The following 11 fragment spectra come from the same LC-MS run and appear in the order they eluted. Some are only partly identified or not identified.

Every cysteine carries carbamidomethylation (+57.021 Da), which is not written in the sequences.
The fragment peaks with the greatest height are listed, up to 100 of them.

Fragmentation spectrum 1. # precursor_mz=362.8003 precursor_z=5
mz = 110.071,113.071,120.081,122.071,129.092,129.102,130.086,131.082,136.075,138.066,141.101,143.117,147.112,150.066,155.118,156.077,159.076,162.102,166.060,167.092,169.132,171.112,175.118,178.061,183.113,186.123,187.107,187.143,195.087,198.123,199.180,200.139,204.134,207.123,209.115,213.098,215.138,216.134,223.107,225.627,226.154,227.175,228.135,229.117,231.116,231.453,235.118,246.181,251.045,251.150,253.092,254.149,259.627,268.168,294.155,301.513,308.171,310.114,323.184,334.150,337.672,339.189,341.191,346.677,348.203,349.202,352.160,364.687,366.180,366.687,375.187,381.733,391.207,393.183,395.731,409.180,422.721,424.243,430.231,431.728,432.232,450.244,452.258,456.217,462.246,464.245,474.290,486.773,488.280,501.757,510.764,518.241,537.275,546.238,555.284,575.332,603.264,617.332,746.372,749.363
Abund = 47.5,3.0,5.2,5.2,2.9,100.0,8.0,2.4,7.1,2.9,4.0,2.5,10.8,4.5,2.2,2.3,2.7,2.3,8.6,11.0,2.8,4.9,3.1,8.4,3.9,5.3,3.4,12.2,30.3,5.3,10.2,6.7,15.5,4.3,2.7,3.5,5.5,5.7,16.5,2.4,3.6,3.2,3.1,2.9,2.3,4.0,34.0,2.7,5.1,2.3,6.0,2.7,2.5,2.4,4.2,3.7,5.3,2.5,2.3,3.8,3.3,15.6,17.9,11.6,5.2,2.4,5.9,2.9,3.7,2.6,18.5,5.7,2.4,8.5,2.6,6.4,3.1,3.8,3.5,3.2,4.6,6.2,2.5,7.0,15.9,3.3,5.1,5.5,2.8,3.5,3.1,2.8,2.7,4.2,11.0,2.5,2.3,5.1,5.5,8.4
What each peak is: nothing assigned
Leading candidate: unknown

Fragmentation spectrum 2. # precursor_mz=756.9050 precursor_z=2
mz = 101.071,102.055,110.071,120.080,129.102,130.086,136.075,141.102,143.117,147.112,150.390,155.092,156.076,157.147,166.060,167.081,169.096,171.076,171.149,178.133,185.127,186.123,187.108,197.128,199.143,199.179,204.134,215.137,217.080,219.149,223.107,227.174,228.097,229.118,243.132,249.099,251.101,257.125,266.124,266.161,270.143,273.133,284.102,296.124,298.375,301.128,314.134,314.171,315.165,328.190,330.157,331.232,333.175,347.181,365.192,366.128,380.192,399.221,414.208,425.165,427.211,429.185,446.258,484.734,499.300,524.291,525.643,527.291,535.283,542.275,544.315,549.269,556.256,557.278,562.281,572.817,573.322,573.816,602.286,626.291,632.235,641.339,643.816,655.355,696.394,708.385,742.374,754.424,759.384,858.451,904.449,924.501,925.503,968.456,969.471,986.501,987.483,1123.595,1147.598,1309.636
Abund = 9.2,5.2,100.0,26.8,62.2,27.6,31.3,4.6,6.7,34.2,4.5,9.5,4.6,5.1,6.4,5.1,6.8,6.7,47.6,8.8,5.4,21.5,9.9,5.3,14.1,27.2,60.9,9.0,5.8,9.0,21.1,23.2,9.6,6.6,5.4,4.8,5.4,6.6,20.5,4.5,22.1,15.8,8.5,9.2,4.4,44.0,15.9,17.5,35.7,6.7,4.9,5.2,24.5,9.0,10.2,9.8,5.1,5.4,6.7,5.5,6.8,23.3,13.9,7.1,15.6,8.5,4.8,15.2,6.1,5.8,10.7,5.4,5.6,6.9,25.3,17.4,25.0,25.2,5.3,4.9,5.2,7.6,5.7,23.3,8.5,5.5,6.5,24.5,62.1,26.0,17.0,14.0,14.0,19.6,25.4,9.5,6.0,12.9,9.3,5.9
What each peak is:
110.071	immonium H
129.102	y(1)-H2O
759.384	y(7)
204.134	y(2)
301.128	int(YH)
315.165	y(3)-H2O
147.112	y(1)
136.075	immonium Y
130.086	y(1)-NH3
199.179	a(2)
858.451	y(8)
969.471	y(9)-NH3
562.281	y(10)^2+
754.424	b(6)
333.175	y(3)
429.185	int(YHQ)
655.355	b(5)
227.174	b(2)
186.123	y(2)-H2O
266.124	int(HQ)
273.133	int(YH-CO)
499.300	a(4)
527.291	b(4)
1123.595	y(10)
365.192	int(HQV)
187.108	y(2)-NH3
986.501	y(9)
101.071	immonium Q
215.137	int(E[Methyl]V-CO)
557.278	y(5)-H2O
414.208	int(LYH)
229.118	int(VE)
742.374	y(7)-NH3
643.816	y(11)^2+
556.256	int(PSE[Methyl]VE)
243.132	int(E[Methyl]V)
197.128	int(VP)
102.055	immonium E
380.192	y(7)^2+
Leading candidate: LLYHQVPSE[Methyl]VEGK (confidence 50%)

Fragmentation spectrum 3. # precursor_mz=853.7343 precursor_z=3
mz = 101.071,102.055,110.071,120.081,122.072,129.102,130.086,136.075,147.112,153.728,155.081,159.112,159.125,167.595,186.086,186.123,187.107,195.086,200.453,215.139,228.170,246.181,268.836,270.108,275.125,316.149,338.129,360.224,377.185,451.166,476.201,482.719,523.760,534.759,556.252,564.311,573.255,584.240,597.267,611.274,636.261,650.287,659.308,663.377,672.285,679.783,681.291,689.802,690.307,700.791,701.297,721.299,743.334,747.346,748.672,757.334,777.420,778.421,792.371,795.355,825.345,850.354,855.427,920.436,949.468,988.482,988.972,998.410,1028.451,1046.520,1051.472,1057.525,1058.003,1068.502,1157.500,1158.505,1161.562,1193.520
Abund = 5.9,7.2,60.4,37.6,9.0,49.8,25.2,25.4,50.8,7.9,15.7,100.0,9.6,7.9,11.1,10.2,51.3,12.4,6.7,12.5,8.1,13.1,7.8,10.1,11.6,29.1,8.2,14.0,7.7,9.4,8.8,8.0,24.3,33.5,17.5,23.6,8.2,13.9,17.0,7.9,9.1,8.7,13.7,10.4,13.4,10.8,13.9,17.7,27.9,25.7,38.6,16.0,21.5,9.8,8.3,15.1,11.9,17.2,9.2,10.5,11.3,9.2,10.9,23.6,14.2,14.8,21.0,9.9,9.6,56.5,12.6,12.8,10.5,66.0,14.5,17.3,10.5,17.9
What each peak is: nothing assigned
Leading candidate: no confident match

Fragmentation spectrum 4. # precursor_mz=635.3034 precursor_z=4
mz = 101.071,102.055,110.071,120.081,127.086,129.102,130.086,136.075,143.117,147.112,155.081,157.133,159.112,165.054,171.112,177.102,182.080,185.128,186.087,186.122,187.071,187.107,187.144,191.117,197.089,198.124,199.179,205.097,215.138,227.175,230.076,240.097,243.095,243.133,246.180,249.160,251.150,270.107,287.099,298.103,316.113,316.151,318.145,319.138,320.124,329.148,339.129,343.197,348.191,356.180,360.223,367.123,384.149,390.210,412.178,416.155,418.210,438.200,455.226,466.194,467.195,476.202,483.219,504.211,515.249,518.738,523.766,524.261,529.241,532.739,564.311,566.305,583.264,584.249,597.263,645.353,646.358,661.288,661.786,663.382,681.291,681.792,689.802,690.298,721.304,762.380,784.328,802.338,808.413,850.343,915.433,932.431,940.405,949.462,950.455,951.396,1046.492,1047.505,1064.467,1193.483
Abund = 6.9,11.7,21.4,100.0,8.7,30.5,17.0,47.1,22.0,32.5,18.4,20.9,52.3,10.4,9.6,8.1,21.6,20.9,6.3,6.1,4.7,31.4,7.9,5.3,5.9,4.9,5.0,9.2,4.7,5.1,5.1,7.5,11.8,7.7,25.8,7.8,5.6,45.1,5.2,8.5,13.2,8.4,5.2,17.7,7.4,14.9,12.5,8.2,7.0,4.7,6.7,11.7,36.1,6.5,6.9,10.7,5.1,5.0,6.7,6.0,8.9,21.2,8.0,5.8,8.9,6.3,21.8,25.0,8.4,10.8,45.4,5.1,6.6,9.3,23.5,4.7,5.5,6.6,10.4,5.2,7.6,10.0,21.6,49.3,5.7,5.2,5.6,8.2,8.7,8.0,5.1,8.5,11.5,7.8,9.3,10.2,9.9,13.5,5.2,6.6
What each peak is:
120.081	immonium F
159.112	a(2)
564.311	y(5)
270.107	int(PGD)
147.112	y(1)
187.107	b(2)
129.102	y(1)-H2O
246.180	y(2)
524.261	y(10)^2+
597.263	b(10)^2+
143.117	int(GL-CO)
689.802	b(12)^2+
110.071	immonium H
476.202	b(8)^2+
155.081	int(PG)
319.138	int(GFN)
130.086	y(1)-NH3
1047.505	y(10)
102.055	immonium E
532.739	b(9)^2+
661.786	b(11)^2+ isotope
951.396	b(8)
681.792	b(12)-NH3^2+ isotope
1046.492	y(19)^2+
171.112	int(GL)
584.249	b(5)
950.455	y(9)
205.097	int(GF)
467.195	b(8)-H2O^2+
515.249	y(10)-H2O^2+
127.086	int(PG-CO)
932.431	y(9)-H2O
316.151	b(3)
343.197	y(3)-NH3
177.102	int(GF-CO)
850.343	b(7)
187.144	int(TL-CO)
243.133	int(LE)
681.291	b(12)-NH3^2+
101.071	immonium Q
360.223	y(3)
661.288	b(11)^2+
186.087	int(QG)
721.304	b(6)
646.358	y(6)-NH3
663.382	y(6)
1064.467	b(9)
215.138	int(TL)
Leading candidate: SVEMHHETLEQGLPGDN[Deamidated]VGFNVK (confidence 90%)
Modifications: deamidation on N17 | Elemental formula: C109H168N30O38S | Precursor mass error: -0.5 ppm

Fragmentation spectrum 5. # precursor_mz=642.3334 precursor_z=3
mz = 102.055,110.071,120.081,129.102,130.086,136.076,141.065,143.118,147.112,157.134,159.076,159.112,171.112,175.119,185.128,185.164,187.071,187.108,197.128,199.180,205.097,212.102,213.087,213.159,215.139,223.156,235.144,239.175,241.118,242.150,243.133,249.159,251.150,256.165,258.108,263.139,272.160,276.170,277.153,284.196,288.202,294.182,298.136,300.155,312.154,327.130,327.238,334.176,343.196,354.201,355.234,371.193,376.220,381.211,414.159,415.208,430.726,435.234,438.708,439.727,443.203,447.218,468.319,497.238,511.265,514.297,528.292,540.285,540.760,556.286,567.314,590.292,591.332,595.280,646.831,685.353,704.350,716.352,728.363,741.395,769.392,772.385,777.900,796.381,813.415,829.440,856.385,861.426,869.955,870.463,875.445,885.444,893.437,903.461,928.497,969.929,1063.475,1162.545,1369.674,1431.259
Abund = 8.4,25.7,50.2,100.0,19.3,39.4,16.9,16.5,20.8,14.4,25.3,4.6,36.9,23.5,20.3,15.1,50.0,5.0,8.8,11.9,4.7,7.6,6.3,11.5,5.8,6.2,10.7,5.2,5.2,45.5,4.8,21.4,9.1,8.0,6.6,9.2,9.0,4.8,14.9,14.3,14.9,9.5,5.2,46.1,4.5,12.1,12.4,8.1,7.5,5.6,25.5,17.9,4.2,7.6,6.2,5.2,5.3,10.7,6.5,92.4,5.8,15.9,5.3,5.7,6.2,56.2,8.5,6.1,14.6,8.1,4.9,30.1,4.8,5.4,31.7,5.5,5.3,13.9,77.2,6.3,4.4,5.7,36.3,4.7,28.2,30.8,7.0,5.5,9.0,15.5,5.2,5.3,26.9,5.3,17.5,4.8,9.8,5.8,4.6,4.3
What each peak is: nothing assigned
Leading candidate: none found

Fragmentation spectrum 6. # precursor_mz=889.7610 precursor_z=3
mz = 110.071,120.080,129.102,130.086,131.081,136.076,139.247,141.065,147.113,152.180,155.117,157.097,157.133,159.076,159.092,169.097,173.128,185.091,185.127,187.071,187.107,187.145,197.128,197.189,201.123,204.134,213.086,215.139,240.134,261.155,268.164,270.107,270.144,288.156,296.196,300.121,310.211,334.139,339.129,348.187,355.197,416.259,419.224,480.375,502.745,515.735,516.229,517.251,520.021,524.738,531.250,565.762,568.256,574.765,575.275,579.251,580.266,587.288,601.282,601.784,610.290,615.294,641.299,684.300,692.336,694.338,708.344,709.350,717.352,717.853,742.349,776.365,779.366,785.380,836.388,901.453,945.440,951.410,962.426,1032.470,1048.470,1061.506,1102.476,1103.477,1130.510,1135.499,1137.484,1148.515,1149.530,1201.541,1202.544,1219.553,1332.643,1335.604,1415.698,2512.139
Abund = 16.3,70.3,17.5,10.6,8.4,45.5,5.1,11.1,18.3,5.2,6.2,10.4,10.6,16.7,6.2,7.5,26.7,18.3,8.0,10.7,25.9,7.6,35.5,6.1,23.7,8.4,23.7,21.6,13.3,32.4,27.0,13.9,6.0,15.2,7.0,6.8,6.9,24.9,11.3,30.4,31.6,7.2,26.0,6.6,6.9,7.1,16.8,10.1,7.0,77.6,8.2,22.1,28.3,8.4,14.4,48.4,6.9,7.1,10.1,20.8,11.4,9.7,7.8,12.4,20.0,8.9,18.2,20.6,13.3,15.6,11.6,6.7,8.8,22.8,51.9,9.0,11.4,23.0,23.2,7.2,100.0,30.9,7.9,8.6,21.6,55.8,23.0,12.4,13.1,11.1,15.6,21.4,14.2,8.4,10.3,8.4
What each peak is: nothing assigned
Leading candidate: unidentified

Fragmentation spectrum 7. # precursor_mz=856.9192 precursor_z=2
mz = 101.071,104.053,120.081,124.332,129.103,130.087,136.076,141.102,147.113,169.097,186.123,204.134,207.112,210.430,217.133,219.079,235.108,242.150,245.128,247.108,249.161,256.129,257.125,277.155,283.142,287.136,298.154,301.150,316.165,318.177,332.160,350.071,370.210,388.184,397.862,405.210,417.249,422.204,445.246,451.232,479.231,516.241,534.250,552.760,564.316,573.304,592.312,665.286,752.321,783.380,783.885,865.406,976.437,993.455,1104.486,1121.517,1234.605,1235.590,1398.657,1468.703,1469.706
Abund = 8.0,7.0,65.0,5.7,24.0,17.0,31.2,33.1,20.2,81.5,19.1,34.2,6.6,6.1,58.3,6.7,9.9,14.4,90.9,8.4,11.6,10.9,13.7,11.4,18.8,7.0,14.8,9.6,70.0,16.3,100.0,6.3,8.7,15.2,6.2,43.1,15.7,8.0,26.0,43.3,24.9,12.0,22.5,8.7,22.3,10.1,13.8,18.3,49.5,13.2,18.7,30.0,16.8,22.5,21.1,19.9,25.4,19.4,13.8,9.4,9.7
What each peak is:
245.128	b(2)
316.165	b(3)
120.081	immonium F
217.133	a(2)
752.321	y(7)
451.232	a(4)
405.210	y(4)
204.134	y(2)
136.076	immonium Y
865.406	y(8)
1234.605	y(11)
479.231	b(4)
129.103	y(1)-H2O
534.250	y(5)
993.455	y(9)
564.316	a(5)
1104.486	y(10)-NH3
147.113	y(1)
1121.517	y(10)
186.123	y(2)-H2O
665.286	y(6)
130.087	y(1)-NH3
976.437	y(9)-NH3
318.177	y(3)
388.184	y(4)-NH3
298.154	b(3)-H2O
242.150	int(LQ)
592.312	b(5)
257.125	int(QQ)
516.241	y(5)-H2O
249.161	int(YL-CO)
277.155	int(YL)
235.108	int(AY)
1469.706	y(13) isotope
301.150	y(3)-NH3
1468.703	y(13)
370.210	int(LQQ)
101.071	immonium Q
104.053	immonium M
219.079	int(SM)
207.112	int(AY-CO)
Leading candidate: [Delta:H(2)C(2)]-FAAYLQQLSMESNGK (confidence 80%)

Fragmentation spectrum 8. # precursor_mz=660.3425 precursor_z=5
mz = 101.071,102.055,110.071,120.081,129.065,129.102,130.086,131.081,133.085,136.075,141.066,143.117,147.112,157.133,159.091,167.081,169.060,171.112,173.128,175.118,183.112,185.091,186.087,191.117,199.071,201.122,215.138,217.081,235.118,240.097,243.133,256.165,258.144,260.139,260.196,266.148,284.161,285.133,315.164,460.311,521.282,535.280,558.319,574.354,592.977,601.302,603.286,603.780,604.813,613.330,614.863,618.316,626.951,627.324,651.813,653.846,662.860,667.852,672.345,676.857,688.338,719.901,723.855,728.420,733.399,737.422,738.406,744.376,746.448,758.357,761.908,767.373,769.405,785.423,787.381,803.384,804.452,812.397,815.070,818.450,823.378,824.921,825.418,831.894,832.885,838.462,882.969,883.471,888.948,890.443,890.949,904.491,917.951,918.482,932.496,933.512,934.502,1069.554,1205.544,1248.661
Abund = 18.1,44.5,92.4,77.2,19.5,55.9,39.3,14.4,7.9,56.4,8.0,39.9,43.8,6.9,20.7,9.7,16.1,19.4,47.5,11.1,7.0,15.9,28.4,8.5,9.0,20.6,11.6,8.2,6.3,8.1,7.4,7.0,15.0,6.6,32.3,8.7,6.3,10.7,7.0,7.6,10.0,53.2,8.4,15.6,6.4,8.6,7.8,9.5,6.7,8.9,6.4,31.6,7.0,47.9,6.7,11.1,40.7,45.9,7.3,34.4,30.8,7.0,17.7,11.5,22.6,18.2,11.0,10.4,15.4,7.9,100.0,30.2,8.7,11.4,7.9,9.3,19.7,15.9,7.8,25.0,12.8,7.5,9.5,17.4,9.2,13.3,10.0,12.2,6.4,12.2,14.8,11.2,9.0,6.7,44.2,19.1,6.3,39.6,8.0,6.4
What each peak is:
761.908	b(14)^2+
110.071	immonium H
120.081	immonium F
136.075	immonium Y
129.102	y(1)-H2O
535.280	b(9)^2+
627.324	b(11)^2+
173.128	int(SI-CO)
667.852	b(12)-H2O^2+
102.055	immonium E
932.496	b(8)
147.112	y(1)
143.117	int(LG-CO)
1069.554	b(9)
130.086	y(1)-NH3
676.857	b(12)^2+
260.196	y(2)
618.316	b(11)-H2O^2+
688.338	y(12)^2+
767.373	y(14)^2+
818.450	b(15)^2+
733.399	b(13)^2+
201.122	int(SI)
129.065	int(AG)
171.112	int(LG)
737.422	y(6)
101.071	int(AG-CO)
723.855	y(13)^2+
831.894	y(15)^2+
185.091	int(PS)
574.354	y(5)
838.462	y(7)
823.378	y(15)-NH3^2+
883.471	b(16)^2+ isotope
215.138	int(LE-CO)
785.423	b(7)
285.133	int(FH)
882.969	b(16)^2+
167.081	int(PS-H2O)
199.071	int(ES-H2O)
266.148	int(PSV-H2O)
601.302	b(5)
217.081	int(ES)
603.286	y(10)^2+
460.311	y(4)
243.133	int(LE)
672.345	b(6)
315.164	int(NSI)
183.112	int(SI-H2O)
235.118	int(HP)
284.161	int(PSV)
Leading candidate: FRAPEALFHPSVLGLESAGIDETTYNSILK with a sodium ion in place of a proton (+21.982 Da); the site is not settled (confidence 90%)

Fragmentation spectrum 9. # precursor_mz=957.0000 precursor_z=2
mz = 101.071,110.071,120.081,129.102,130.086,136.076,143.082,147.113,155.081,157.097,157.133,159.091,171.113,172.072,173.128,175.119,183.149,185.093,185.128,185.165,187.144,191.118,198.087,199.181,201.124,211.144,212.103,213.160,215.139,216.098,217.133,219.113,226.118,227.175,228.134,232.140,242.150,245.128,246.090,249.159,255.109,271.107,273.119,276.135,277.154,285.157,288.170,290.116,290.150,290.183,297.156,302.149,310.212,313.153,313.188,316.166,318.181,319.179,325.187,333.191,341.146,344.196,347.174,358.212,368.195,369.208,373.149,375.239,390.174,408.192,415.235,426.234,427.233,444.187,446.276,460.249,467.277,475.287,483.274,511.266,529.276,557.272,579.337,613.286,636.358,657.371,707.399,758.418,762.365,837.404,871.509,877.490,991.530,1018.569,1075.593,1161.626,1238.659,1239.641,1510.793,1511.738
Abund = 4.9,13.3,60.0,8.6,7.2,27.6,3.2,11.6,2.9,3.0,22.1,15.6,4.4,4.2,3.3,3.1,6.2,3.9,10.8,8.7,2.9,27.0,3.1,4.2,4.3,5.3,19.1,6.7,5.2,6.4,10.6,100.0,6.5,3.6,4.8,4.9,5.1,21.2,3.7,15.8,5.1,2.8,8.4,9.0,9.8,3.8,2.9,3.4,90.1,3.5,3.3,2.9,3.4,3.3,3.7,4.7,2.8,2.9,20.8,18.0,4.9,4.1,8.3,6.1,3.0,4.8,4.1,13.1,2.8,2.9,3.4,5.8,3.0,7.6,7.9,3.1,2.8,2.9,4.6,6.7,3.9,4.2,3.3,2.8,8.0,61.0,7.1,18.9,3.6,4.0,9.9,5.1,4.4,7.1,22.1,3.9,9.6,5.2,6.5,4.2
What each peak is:
219.113	b(2)
290.150	b(3)
657.371	y(5)
120.081	immonium F
136.076	immonium Y
191.118	a(2)
1075.593	y(9)
157.133	int(AI-CO)
325.187	int(PNL)
212.103	int(PN)
758.418	y(6)
333.191	y(2)
159.091	immonium W
147.113	y(1)
185.128	int(AI)
871.509	y(7)
1238.659	y(10)
129.102	y(1)-H2O
273.119	int(GNT)
446.276	y(3)
130.086	y(1)-NH3
1018.569	y(8)
511.266	int(PNLW)
216.098	int(NT)
426.234	int(LTPN)
215.139	int(LT)
242.150	int(AIG)
255.109	int(GNT-H2O)
228.134	int(NL)
316.166	y(2)-NH3
171.113	int(IG)
172.072	int(GN)
557.272	b(6)-NH3
285.157	int(IGN)
313.188	int(AAIG)
143.082	int(AA)
198.087	int(NT-H2O)
187.144	int(LT-CO)
318.181	int(GFL)
Leading candidate: FAAIGNTYGFLTPNLWK (confidence 99%)
Modifications: none | Elemental formula: C93H133N21O23 | Precursor mass error: -1.5 ppm | Termini: one end was not made by the enzyme

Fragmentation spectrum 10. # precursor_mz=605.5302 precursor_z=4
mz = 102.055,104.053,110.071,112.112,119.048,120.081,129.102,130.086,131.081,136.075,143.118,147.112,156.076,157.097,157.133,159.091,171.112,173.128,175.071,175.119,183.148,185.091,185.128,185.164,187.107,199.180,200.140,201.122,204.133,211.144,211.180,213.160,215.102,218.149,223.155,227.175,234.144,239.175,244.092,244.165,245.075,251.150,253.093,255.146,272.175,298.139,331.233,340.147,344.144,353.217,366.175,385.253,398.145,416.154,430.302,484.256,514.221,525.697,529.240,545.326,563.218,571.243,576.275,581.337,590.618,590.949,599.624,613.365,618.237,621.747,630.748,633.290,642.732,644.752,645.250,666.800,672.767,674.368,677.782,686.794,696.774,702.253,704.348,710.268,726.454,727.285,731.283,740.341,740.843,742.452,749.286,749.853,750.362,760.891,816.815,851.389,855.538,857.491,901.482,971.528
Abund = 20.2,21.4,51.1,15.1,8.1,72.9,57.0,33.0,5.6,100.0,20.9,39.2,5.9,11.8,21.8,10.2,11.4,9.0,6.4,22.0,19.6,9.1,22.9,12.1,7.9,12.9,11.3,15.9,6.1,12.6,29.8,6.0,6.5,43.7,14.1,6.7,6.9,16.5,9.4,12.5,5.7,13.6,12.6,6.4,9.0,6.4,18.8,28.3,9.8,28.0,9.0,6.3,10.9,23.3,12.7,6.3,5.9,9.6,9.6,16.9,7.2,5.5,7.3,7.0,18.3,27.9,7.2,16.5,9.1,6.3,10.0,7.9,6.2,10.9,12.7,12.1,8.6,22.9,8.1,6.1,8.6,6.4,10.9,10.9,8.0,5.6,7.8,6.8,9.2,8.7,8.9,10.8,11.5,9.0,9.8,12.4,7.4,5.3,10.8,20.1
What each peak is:
136.075	immonium Y
120.081	immonium F
129.102	y(1)-H2O
110.071	immonium H
218.149	y(2)
147.112	y(1)
130.086	y(1)-NH3
416.154	b(3)
674.368	y(6)
104.053	immonium M
102.055	immonium E
331.233	y(3)
545.326	y(5)
201.122	y(2)-NH3
430.302	y(4)
645.250	b(10)^2+ isotope
200.140	y(2)-H2O
398.145	b(3)-H2O
710.268	b(11)^2+
644.752	b(10)^2+
901.482	y(9)
816.815	b(14)^2+
344.144	int(EDV)
529.240	b(4)
366.175	int(DHL)
563.218	b(9)^2+
Leading candidate: YDHLPENAFYMVGGIEDVLAK plus a potassium ion in place of a proton (+37.956 Da), site not determined (confidence 90%)

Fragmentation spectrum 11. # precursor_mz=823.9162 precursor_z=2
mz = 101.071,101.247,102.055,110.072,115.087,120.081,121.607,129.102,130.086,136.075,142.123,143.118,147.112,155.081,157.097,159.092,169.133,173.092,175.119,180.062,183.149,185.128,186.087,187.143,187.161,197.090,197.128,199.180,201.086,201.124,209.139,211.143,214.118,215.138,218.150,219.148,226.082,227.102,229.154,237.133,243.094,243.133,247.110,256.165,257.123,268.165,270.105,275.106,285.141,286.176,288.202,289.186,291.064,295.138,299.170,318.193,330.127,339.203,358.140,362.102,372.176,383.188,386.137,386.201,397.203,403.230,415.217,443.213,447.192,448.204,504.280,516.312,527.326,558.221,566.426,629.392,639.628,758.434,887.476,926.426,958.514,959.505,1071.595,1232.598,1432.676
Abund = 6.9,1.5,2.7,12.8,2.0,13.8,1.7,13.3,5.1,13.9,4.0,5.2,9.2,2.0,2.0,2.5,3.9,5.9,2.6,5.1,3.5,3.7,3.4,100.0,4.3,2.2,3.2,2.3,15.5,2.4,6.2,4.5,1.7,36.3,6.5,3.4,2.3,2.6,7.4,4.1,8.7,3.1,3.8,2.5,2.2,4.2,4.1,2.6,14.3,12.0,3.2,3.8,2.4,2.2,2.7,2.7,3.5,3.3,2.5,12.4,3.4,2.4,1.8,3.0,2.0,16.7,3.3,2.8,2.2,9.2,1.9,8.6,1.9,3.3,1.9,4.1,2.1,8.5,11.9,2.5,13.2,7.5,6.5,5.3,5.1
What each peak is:
187.143	a(2)
215.138	b(2)
403.230	y(4)
201.086	int(AE)
129.102	y(1)-H2O
958.514	y(9)
286.176	b(3)
887.476	y(8)
147.112	y(1)
516.312	y(5)
758.434	y(7)
1071.595	y(10)
218.150	y(2)
173.092	int(AE-CO)
130.086	y(1)-NH3
268.165	b(3)-H2O
629.392	y(6)
289.186	y(3)
185.128	int(IA)
330.127	int(AEE)
372.176	int(EEL)
186.087	int(NA)
415.217	b(4)
197.128	b(2)-H2O
243.133	int(EL)
386.201	y(4)-NH3
443.213	int(LAEE)
102.055	immonium E
299.170	int(INA)
201.124	y(2)-NH3
257.123	int(NAA)
397.203	b(4)-H2O
Leading candidate: TIAECLAEELINAAK as its M+1 isotope (confidence 40%)

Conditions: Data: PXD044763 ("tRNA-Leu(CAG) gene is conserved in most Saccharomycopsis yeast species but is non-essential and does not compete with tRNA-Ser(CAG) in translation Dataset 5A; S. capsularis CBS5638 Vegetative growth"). The biological source of the sample is Saccharomycopsis capsularis. Recorded for this sample: strain: CBS5638; material: cells; time: 3 days (vegetative growth); medium: YPD agar. For digestion, trypsin was used. How were the spectra acquired? On Q Exactive, using HCD.